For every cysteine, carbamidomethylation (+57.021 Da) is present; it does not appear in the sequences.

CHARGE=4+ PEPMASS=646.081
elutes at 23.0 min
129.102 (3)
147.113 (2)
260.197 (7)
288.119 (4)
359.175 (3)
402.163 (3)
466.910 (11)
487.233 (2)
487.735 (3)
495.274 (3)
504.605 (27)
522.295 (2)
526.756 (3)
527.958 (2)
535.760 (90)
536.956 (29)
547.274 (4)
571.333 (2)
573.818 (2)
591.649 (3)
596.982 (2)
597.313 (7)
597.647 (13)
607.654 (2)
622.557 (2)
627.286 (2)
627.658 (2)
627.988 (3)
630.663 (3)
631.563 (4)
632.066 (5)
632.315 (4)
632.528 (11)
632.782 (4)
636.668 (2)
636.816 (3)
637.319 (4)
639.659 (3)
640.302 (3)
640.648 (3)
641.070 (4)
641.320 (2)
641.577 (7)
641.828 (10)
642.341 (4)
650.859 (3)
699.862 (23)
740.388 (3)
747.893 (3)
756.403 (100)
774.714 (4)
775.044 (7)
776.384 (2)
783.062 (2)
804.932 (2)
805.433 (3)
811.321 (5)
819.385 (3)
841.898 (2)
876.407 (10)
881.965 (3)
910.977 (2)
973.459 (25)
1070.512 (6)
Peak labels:
147.113 → y1 +K
260.197 → y2 +L
547.274 → y5 +DGD
819.385 → y8 +GSQ
876.407 → y9 +G
973.459 → y10 +P
487.233 → y10++
1070.512 → y11 +P
535.760 → y11++
573.818 → b9++
699.862 → b11++ +HD
466.910 → b11+++
756.403 → b12++ +L
504.605 → b12+++
804.932 → b13++ +P
536.956 → b13+++
881.965 → b15++ +PG
774.714 → b21+++
129.102 → y1-H2O
526.756 → y11-H2O++
747.893 → b12-NH3++
641.577 → parent-H2O++++
641.828 → parent-NH3++++
487.735 → y10++ 13C
775.044 → b21+++ 13C
805.433 → b13++ 13C
Ranking:
1. FNIRPRQPHHDLPPGGSQDGDLK [probable]
Chemical formula: C112H173N37O34
Share of listed intensity explained: 74%
Bonds covered: 9 of 22
Observed mass: 2580.295 Da
Order not shown by the fragments: F1-H9, H10-D11, G16-Q18, D19-D21

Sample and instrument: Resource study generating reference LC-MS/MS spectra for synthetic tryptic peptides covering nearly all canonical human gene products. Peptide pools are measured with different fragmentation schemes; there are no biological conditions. Sample conditions: run type: standard. Fragmented using HCD. These are synthetic peptides, not a digest.